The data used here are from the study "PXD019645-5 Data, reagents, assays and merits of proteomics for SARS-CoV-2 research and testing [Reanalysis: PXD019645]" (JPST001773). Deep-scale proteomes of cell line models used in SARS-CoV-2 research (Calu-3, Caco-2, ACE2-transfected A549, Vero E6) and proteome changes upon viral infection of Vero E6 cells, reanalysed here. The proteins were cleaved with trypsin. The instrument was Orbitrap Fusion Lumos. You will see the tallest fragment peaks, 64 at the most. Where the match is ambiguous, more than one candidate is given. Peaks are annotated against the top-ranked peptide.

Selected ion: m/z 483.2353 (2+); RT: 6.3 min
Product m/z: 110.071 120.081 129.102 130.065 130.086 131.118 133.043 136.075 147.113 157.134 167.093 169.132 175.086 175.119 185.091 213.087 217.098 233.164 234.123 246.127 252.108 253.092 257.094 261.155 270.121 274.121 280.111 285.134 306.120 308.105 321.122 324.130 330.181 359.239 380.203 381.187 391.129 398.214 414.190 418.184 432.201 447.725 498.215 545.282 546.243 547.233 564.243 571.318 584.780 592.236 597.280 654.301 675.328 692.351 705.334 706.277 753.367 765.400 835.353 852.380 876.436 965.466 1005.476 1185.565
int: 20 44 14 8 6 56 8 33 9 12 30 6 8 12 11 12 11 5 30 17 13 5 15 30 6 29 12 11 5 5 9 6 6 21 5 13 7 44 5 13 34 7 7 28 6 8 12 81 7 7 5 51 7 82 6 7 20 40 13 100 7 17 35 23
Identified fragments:
* 852.380 = y6
* 692.351 = y5
* 120.081 = immonium F
* 398.214 = y3
* 432.201 = internal FFH
* 261.155 = y2
* 274.121 = b2
* 545.282 = y4
* 110.071 = immonium H
* 246.127 = a2
* 965.466 = prec
* 129.102 = y1-H2O
* 418.184 = y6-NH3++
* 381.187 = y3-NH3
* 835.353 = y6-NH3
* 147.113 = y1
* 133.043 = immonium C(cam)
* 592.236 = internal C(+57.02)FFH
* 675.328 = y5-NH3
* 546.243 = internal FFHN
* 130.086 = y1-NH3
* 380.203 = y3-H2O
Top candidate: LC(+57.02)FFHNK
Est. probability: 99%
Error: -3.0 ppm | Matched intensity: 45% | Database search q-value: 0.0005 | Precursor neutral mass: 964.456 Da